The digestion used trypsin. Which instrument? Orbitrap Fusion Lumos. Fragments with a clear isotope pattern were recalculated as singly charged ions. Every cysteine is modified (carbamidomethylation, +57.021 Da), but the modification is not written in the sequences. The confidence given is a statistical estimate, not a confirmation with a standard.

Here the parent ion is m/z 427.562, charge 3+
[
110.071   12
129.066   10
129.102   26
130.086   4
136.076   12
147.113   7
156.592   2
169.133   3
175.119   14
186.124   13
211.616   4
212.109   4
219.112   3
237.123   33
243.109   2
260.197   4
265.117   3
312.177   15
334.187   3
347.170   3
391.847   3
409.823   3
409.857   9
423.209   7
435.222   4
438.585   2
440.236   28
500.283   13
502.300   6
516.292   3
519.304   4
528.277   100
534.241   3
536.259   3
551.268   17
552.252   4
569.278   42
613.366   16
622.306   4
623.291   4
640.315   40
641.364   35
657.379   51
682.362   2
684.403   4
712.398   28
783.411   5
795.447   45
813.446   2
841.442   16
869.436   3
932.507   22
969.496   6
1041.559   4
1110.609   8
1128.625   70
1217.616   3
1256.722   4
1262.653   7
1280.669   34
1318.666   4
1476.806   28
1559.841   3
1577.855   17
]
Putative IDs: {"LREEIAEQHR": "99%"}
PTMs: none; Formula: C53H89N19O18; Neutral mass: 1279.664 Da
Peak annotations: y(1) at 175.119, y(2) at 312.177, y(2)²⁺ at 156.592, y(3) at 440.236, y(4) at 569.278, y(5) at 640.315, b(4) at 528.277, b(5) at 641.364, b(6) at 712.398, b(7) at 841.442, b(8) at 969.496, y(3)-NH3 at 423.209, y(3)-NH3²⁺ at 212.109, y(4)-H2O at 551.268, y(4)-NH3 at 552.252, y(5)-H2O at 622.306, y(5)-NH3 at 623.291, a(4) at 500.283, a(5) at 613.366, a(6) at 684.403, a(7) at 813.446, precursor at 1280.669, imm H at 110.071